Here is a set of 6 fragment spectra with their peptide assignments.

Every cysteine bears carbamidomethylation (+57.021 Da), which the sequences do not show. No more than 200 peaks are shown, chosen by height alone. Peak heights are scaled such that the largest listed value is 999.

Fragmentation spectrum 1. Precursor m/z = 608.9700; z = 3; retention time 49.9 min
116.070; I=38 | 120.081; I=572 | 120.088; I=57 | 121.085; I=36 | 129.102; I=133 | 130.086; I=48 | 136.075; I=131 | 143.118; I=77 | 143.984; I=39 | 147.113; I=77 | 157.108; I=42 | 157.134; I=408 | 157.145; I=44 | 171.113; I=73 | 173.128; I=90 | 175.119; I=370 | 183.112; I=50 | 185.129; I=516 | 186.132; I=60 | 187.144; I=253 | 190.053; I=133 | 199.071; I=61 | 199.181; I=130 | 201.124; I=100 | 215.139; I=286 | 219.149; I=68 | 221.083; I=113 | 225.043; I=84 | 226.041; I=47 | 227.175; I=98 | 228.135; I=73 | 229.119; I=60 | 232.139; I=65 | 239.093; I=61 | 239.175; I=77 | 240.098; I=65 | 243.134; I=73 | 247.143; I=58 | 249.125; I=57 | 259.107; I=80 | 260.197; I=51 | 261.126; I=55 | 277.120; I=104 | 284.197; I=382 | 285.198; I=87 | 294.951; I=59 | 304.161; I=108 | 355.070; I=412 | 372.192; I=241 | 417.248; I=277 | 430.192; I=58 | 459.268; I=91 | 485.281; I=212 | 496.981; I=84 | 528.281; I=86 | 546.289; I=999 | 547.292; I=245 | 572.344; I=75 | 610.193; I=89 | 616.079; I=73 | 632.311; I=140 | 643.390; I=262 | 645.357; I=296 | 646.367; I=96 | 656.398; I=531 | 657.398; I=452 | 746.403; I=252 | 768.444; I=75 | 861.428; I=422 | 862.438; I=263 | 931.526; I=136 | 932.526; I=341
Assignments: 175.119 y1 | 304.161 y2 | 417.248 y3 | 546.289 y4 | 645.357 y5 | 746.403 y6 | 861.428 y7 | 277.120 b2 | 157.108 y1-H2O | 528.281 y4-H2O | 259.107 b2-H2O | 372.192 b3-H2O | 485.281 b4-H2O | 632.311 b5-H2O | 249.125 a2 | 120.081 imm F | 121.085 imm F M+1 | 547.292 y4 M+1 | 862.438 y7 M+1
Ranked matches:
1. EFILM(+15.99)GGTVDTVELER - 0.99

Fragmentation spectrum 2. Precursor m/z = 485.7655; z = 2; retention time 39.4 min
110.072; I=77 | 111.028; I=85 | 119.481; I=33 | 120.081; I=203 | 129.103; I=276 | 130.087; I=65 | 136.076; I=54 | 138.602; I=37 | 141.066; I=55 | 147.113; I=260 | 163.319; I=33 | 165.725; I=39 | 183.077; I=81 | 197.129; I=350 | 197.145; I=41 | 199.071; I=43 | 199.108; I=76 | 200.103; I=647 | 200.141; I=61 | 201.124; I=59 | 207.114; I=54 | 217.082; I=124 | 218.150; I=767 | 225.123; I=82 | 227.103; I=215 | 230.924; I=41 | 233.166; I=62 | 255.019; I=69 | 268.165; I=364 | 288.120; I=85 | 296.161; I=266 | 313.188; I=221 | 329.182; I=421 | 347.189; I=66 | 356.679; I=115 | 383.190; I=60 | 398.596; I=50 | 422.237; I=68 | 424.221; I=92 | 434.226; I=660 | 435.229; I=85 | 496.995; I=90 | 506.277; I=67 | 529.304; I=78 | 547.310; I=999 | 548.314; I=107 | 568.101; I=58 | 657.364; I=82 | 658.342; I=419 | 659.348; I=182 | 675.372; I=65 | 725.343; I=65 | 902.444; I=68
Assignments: 147.113 y1 | 218.150 y2 | 434.226 y4 | 547.310 y5 | 675.372 y6 | 225.123 b2 | 296.161 b3 | 424.221 b4 | 129.103 y1-H2O | 130.087 y1-NH3 | 200.141 y2-H2O | 201.124 y2-NH3 | 329.182 y3-H2O | 529.304 y5-H2O | 657.364 y6-H2O | 658.342 y6-NH3 | 207.114 b2-H2O | 197.129 a2 | 268.165 a3 | 199.071 internal SE-H2O | 200.103 internal AQ | 217.082 internal SE | 288.120 internal SEA | 313.188 internal LAQ | 435.229 y4 M+1 | 548.314 y5 M+1 | 659.348 y6-NH3 M+1
Ranked matches:
1. (-17.03)-QLAQLSEAK - 0.99

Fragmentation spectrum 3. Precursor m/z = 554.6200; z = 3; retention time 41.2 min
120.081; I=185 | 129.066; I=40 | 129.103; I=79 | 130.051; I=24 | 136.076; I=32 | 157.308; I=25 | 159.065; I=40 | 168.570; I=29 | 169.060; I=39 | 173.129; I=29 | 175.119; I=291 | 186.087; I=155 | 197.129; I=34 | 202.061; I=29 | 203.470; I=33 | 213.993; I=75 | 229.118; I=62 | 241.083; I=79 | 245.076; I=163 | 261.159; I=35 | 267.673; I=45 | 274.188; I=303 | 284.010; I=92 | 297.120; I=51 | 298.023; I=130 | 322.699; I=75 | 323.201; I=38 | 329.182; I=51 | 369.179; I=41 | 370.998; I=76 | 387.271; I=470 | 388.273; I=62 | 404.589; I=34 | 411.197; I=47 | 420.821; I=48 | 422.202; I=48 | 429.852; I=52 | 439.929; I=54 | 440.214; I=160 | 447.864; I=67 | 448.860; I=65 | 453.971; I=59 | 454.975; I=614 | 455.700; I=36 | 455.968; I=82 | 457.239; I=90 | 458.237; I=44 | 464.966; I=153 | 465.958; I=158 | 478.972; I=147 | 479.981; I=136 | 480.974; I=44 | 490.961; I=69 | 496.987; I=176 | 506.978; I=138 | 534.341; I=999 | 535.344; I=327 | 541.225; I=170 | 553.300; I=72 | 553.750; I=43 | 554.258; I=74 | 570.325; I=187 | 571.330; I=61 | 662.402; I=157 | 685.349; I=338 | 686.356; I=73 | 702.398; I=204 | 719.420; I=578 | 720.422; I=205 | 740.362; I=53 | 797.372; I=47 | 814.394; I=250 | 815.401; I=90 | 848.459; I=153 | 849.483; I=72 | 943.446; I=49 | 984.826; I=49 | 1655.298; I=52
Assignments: 175.119 y1 | 274.188 y2 | 387.271 y3 | 534.341 y4 | 267.673 y4^2 | 662.402 y5 | 719.420 y6 | 848.459 y7 | 329.182 b3 | 457.239 b4 | 570.325 b5 | 685.349 b6 | 814.394 b7 | 943.446 b8 | 702.398 y6-NH3 | 440.214 b4-NH3 | 797.372 b7-NH3 | 186.087 internal GQ | 229.118 internal LD | 245.076 internal DE | 261.159 internal FL | 120.081 imm F | 388.273 y3 M+1 | 535.344 y4 M+1 | 571.330 b5 M+1 | 686.356 b6 M+1 | 720.422 y6 M+1 | 815.401 b7 M+1
Ranked matches:
1. KEAQLDEEGQFLVR - 0.99

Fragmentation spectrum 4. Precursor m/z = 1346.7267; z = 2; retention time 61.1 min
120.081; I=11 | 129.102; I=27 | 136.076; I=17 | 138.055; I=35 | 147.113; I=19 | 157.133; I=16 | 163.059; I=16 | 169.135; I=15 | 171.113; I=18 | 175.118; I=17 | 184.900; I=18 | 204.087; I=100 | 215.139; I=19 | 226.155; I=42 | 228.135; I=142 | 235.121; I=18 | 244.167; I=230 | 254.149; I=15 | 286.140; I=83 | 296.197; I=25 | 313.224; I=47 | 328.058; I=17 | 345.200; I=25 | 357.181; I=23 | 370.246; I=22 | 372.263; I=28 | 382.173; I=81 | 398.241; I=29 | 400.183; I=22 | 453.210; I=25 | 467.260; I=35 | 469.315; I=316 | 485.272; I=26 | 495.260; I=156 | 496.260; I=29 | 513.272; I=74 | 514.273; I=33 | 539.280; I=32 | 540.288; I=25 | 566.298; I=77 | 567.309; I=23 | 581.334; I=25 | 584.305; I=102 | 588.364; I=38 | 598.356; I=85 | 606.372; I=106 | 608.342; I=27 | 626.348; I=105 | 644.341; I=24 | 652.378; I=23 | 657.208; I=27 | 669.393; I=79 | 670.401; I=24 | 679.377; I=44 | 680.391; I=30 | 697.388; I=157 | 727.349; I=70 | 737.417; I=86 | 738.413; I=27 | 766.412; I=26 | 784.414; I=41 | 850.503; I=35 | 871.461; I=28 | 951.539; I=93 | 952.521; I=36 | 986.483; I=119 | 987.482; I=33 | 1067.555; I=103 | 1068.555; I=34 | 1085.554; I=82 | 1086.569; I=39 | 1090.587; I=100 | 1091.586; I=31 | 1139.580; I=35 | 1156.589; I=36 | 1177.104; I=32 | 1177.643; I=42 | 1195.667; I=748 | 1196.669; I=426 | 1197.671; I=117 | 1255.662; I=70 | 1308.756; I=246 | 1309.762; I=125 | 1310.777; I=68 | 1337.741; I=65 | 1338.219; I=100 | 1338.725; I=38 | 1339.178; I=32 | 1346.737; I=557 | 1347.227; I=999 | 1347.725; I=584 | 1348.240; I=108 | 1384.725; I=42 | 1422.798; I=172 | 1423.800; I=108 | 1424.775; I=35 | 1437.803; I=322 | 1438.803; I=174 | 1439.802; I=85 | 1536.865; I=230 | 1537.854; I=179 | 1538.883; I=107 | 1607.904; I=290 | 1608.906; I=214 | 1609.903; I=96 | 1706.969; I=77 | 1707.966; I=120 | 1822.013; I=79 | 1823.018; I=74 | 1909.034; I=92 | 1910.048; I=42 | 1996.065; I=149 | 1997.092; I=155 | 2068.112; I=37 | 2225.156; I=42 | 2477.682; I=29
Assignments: 147.113 y1 | 244.167 y2 | 372.263 y3 | 469.315 y4 | 606.372 y5 | 737.417 y6 | 850.503 y7 | 951.539 y8 | 1195.667 y10 | 1308.756 y11 | 1437.803 y12 | 1536.865 y13 | 1607.904 y14 | 1706.969 y15 | 1822.013 y16 | 1909.034 y17 | 1996.065 y18 | 1090.587 y20^2 | 228.135 b3 | 398.241 b5 | 513.272 b6 | 626.348 b7 | 697.388 b8 | 784.414 b9 | 871.461 b10 | 986.483 b11 | 1085.554 b12 | 1156.589 b13 | 1255.662 b14 | 129.102 y1-H2O | 226.155 y2-H2O | 495.260 b6-H2O | 608.342 b7-H2O | 679.377 b8-H2O | 766.412 b9-H2O | 370.246 a5 | 485.272 a6 | 598.356 a7 | 669.393 a8 | 1338.219 precursor-NH3^2 | 171.113 internal GL | 215.139 internal TL | 235.121 internal HP | 286.140 internal LGD | 357.181 internal GDLA | 120.081 imm F | 496.260 b6-H2O M+1 | 514.273 b6 M+1 | 670.401 a8 M+1 | 987.482 b11 M+1 | 1196.669 y10 M+1 | 1197.671 y10 M+2 | 1309.762 y11 M+1 | 1338.725 precursor-NH3^2 M+1 | 1438.803 y12 M+1 | 1439.802 y12 M+2 | 1608.906 y14 M+1 | 1609.903 y14 M+2 | 1707.966 y15 M+1 | 1823.018 y16 M+1 | 1910.048 y17 M+1
Ranked matches:
1. GGLLGDLASSDVAVELPFTLMHPKPK - 0.99

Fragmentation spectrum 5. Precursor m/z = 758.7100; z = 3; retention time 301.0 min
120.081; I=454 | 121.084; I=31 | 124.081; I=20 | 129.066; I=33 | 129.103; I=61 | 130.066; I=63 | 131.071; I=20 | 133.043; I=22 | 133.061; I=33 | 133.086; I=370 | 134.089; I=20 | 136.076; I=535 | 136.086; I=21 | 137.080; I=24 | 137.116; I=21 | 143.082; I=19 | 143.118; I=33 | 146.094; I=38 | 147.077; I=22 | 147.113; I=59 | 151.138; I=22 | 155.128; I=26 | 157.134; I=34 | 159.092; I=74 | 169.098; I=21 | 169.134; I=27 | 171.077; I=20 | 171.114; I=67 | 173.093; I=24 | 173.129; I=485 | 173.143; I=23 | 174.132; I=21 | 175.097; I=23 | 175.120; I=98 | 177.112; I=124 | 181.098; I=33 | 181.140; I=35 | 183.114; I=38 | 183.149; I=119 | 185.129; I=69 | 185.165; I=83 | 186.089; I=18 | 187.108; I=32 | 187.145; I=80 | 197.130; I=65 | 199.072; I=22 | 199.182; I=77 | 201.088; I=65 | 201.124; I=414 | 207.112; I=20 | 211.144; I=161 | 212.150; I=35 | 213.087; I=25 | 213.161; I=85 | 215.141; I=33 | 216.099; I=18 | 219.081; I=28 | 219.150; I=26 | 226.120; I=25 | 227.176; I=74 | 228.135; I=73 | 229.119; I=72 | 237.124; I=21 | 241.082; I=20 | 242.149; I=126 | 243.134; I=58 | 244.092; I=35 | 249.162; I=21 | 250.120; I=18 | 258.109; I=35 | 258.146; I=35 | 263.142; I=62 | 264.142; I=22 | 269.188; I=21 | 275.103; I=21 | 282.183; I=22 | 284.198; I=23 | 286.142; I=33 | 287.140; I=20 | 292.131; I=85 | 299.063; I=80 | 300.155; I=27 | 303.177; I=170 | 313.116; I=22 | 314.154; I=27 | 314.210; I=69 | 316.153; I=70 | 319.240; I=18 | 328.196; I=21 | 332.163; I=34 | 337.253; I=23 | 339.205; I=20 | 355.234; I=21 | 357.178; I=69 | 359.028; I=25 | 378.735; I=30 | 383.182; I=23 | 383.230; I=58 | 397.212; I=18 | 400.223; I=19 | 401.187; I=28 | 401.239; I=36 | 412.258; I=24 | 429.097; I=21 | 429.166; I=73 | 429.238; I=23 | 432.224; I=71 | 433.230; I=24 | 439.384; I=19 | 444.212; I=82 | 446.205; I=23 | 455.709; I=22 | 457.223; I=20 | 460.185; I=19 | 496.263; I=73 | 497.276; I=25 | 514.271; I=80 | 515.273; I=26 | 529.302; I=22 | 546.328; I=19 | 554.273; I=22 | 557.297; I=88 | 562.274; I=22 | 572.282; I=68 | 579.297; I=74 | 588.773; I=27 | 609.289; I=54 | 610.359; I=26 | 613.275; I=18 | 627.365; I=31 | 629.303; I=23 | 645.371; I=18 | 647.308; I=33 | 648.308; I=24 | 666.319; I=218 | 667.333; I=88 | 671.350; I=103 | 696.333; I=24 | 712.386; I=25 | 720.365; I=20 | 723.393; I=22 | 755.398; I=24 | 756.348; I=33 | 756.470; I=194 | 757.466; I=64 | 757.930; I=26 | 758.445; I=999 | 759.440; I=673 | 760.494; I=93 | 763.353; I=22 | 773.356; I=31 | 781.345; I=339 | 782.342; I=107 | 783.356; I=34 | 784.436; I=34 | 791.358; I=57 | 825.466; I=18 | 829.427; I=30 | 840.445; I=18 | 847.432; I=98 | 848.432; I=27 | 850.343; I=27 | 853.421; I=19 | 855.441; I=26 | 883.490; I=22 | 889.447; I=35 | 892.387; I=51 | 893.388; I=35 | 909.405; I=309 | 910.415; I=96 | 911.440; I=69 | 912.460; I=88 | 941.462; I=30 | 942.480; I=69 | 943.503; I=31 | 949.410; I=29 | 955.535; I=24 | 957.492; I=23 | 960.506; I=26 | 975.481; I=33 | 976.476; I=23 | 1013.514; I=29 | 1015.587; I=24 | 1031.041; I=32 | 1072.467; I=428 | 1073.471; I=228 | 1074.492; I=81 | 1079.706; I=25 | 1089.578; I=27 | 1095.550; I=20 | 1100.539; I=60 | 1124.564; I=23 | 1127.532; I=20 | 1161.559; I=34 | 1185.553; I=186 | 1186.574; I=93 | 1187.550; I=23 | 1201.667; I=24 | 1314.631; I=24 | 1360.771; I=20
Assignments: 175.120 y1 | 303.177 y2 | 432.224 y3 | 666.319 y5 | 781.345 y6 | 909.405 y7 | 1072.467 y8 | 1185.553 y9 | 201.124 b2 | 314.210 b3 | 401.239 b4 | 645.371 b6 | 847.432 b8 | 960.506 b9 | 892.387 y7-NH3 | 446.205 y7-H2O^2 | 183.114 b2-H2O | 383.230 b4-H2O | 514.271 b5-H2O | 173.129 a2 | 199.182 internal LL-CO | 216.099 internal QD-CO | 219.081 internal SM | 227.176 internal LL | 229.119 internal DL | 242.149 internal LQ | 244.092 internal QD | 258.109 internal EQ | 292.131 internal YQ | 314.154 internal LSM-H2O | 316.153 internal LSD | 332.163 internal LSM | 355.234 internal LQI | 357.178 internal DLQ | 444.212 internal SDLQ | 120.081 imm F | 136.076 imm Y | 121.084 imm F M+1 | 137.080 imm Y M+1 | 174.132 a2 M+1 | 433.230 y3 M+1 | 515.273 b5-H2O M+1 | 782.342 y6 M+1 | 848.432 b8 M+1 | 893.388 y7-NH3 M+1 | 910.415 y7 M+1 | 1073.471 y8 M+1
Ranked matches:
1. SLLSMLSDLQIYQDSFEQR selected as M+1 - 0.85

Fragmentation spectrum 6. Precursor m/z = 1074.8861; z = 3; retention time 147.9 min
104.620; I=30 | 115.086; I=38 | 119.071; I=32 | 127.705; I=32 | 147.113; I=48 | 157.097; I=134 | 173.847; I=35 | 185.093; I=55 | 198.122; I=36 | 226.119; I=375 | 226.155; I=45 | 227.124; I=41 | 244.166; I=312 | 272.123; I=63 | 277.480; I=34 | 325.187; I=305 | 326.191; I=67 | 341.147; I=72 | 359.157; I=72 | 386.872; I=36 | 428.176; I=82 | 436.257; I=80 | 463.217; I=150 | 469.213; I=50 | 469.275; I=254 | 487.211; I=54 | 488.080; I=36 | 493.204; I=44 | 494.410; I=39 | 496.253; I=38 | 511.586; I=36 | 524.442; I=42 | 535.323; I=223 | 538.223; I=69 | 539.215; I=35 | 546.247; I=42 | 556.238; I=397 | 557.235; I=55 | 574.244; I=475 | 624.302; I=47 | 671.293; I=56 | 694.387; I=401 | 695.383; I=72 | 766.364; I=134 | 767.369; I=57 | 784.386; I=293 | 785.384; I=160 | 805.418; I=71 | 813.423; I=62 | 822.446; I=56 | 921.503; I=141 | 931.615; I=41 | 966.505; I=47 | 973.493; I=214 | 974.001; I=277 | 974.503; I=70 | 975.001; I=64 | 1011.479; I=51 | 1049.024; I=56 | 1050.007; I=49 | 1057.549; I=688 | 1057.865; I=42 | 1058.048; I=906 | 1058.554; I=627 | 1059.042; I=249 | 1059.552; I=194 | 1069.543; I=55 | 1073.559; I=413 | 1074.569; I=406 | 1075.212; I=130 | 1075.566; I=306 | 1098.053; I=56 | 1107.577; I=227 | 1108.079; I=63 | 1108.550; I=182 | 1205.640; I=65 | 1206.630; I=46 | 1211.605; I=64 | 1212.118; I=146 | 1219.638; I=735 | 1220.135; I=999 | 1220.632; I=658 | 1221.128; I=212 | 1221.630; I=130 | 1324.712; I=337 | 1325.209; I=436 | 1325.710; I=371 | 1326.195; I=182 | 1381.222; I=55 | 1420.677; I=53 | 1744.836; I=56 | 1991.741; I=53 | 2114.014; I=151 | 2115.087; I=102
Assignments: 147.113 y1 | 244.166 y2 | 469.275 y4 | 694.387 y6 | 822.446 y7 | 921.503 y8 | 973.493 y17^2 | 1057.549 y19^2 | 1219.638 y22^2 | 1324.712 y24^2 | 185.093 b2 | 272.123 b3 | 359.157 b4 | 574.244 b6 | 671.293 b7 | 784.386 b8 | 1108.550 b11 | 1205.640 b12 | 226.155 y2-H2O | 805.418 y7-NH3 | 1049.024 y19-NH3^2 | 1098.053 y20-H2O^2 | 341.147 b4-H2O | 428.176 b5-H2O | 556.238 b6-H2O | 766.364 b8-H2O | 157.097 a2 | 198.122 internal QP-CO | 226.119 internal QP | 325.187 internal PQV | 436.257 internal QPLP | 487.211 internal PSSSQ | 535.323 internal PLPQV | 227.124 internal QP M+1 | 326.191 internal PQV M+1 | 767.369 b8-H2O M+1 | 785.384 b8 M+1 | 974.001 y17^2 M+1 | 974.503 y17^2 M+2 | 975.001 y17^2 M+3 | 1058.048 y19^2 M+1 | 1058.554 y19^2 M+2 | 1220.135 y22^2 M+1 | 1220.632 y22^2 M+2 | 1221.128 y22^2 M+3 | 1325.209 y24^2 M+1 | 1325.710 y24^2 M+2
Ranked matches:
1. SPSSSQPLPQVPAPAQSQTQFHVQPQPQPK selected as M+1 - 0.90

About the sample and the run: The sample was sourced from Homo sapiens. The digesting enzyme was trypsin. Fragmentation was done with HCD.